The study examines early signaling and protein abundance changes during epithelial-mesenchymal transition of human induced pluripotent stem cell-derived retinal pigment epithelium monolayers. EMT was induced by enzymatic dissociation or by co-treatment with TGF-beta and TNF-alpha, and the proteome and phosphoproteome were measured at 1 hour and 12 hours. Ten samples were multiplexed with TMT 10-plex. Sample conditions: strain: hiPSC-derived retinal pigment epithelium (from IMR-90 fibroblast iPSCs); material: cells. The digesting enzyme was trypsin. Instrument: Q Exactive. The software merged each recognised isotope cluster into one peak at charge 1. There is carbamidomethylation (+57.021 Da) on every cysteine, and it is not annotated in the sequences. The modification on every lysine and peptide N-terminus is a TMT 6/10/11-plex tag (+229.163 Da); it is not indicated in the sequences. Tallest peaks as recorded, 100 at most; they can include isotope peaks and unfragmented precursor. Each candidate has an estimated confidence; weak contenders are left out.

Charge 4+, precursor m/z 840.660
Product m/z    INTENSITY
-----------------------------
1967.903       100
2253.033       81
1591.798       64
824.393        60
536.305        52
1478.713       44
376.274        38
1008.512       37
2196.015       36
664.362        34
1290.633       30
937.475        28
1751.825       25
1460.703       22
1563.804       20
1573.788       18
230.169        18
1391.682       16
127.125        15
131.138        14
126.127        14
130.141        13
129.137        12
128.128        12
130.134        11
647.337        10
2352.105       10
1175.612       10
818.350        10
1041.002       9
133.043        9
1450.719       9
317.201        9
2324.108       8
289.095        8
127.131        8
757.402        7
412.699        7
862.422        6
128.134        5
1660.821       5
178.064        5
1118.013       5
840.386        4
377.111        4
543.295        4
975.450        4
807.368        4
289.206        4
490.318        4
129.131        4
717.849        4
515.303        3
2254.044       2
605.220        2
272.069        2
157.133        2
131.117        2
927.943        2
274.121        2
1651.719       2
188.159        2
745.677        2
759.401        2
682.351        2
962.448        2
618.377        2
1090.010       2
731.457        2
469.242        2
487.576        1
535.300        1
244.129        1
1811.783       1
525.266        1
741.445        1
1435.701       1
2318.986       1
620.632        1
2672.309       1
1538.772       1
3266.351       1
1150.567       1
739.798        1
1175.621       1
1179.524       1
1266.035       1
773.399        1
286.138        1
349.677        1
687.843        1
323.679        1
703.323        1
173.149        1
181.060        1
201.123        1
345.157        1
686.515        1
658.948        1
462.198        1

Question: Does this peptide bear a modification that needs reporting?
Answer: No, none to report.

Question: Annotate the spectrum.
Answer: 126.127 (reporter ion); 127.125 (reporter ion); 127.131 (reporter ion); 128.128 (reporter ion); 128.134 (reporter ion); 129.131 (reporter ion); 129.137 (reporter ion); 130.134 (reporter ion); 130.141 (reporter ion); 131.138 (reporter ion); 133.043 (immonium C(cam)); 201.123 (int. SI); 230.169 (intact tag); 274.121 (int. IC); 286.138 (int. LDG); 289.095 (int. CQ); 289.206 (a1); 317.201 (b1); 345.157 (int. ALC); 376.274 (y1); 377.111 (int. CTD); 412.699 (y4 2+); 462.198 (int. TSIC); 469.242 (y5 2+); 515.303 (a3); 536.305 (y2); 543.295 (b3); 647.337 (y3-NH3); 664.362 (y3); 703.323 (b4); 807.368 (y4-NH3); 818.350 (b5); 824.393 (y4); 937.475 (y5); 975.450 (b13-H2O 2+); 1008.512 (y6); 1041.002 (b14 2+); 1118.013 (b16-H2O 2+); 1175.612 (b6); 1290.633 (b7); 1391.682 (b8); 1450.719 (a9); 1460.703 (b9-H2O); 1478.713 (b9); 1563.804 (a10); 1573.788 (b10-H2O); 1591.798 (b10); 1751.825 (b11); 1967.903 (b13); 2196.015 (b15); 2253.033 (b16); 2254.044 (b16 isotope); 2324.108 (a17); 2352.105 (b17)

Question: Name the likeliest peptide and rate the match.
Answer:
#1 SPECDKDTSICTDLDGVALCQCK, 0.99

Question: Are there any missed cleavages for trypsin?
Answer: 1; cleavage was missed after K6.

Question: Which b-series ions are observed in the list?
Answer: b1, b3, b4, b5, b6, b7, b8, b9, b10, b11, b13, b14, b15, b16 and b17.